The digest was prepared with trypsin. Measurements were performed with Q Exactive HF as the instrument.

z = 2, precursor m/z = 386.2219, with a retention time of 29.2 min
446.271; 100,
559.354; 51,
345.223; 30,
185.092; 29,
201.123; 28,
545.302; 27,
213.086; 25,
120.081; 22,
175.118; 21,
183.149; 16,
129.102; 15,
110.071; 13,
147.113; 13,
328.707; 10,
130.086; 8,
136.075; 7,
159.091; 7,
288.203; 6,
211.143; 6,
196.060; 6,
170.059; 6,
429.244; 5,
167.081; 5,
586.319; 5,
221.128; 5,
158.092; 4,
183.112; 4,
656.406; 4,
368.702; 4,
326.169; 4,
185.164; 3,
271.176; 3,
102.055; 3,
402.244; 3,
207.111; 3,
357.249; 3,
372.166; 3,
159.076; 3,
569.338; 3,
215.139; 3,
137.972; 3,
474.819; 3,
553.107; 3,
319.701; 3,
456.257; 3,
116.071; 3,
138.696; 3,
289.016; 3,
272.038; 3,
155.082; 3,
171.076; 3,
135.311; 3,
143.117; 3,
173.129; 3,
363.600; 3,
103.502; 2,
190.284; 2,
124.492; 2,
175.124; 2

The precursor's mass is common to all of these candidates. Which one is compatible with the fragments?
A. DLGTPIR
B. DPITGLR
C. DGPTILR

Answer: B

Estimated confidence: confident
Fragment assignments:
446.271 y4
559.354 y5
345.223 y3
185.092 a2
213.086 b2
175.118 y1
183.149 int(PI-CO)
328.707 y6++
288.203 y2
211.143 int(PI)
429.244 y4-NH3
158.092 y1-NH3
656.406 y6
326.169 b3
271.176 y2-NH3
159.076 int(TG)
215.139 int(IT)
319.701 y6-H2O++